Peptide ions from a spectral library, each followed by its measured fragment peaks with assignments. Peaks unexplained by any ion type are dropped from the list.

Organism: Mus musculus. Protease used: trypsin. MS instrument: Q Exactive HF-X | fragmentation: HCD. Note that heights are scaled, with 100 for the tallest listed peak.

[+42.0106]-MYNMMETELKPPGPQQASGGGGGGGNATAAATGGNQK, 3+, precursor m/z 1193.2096
* 258.14 (2%) <y2-NH3+>
* 261.09 (2%) <internal-ME>
* 275.17 (2%) <y2+>
* 278.11 (24%) <internal-YN>
* 337.12 (6%) <b2+>
* 344.18 (1%) <internal-TEL>
* 389.21 (2%) <y3+>
* 392.13 (2%) <internal-MME>
* 409.15 (3%) <internal-YNM>
* 423.17 (3%) <a3+>
* 446.23 (5%) <y4+>
* 451.16 (42%) <b3+>
* 503.26 (14%) <y5+>
* 554.21 (4%) <a4+>
* 582.20 (56%) <b4+>
* 604.31 (17%) <y6+>
* 675.34 (16%) <y7+>
* 713.24 (23%) <b5+>
* 746.38 (15%) <y8+>
* 817.42 (12%) <y9+>
* 825.26 (2%) <b6-NH3+>
* 842.29 (14%) <b6+>
* 918.46 (12%) <y10+>
* 925.32 (12%) <b7-H2O+>
* 943.33 (6%) <b7+>
* 989.50 (8%) <y11+>
* 1035.98 (4%) <y25++>
* 1054.36 (18%) <b8-H2O+>
* 1084.51 (7%) <y26++>
* 1133.04 (100%) <y27++>
* 1197.08 (24%) <y28++>
* 1217.59 (4%) <y14+>
* 1253.62 (9%) <y29++>
* 1274.62 (5%) <y15+>
* 1318.15 (5%) <y30++>
* 1368.67 (9%) <y31++>
* 1433.19 (6%) <y32++>
* 1498.71 (6%) <y33++>
* 1502.69 (8%) <y19+>
* 1589.73 (9%) <y20+>
* 1590.72 (10%) <y20+ M+1>
* 1660.76 (4%) <y21+>
* 1661.76 (6%) <b14+>
* 2265.09 (4%) <y27+>
Estimated confidence: 0.99